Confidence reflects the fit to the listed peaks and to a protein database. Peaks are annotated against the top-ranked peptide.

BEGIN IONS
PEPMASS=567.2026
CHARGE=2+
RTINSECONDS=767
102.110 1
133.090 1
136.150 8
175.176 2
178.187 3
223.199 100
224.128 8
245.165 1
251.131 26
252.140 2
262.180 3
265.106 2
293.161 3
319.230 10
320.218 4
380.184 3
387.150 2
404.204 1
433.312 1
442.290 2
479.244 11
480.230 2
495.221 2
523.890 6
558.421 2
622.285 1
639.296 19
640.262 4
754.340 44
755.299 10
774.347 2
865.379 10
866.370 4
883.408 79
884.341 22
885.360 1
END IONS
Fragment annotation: no assignments
Peptide matches: {"SYEDC[Carbamidomethyl]C[Carbamidomethyl]GSR": 0.60, "another sequence or form": 0.40}

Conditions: Experimental condition: run type: standard. Fragmentation method: HCD. Material: synthetic peptides.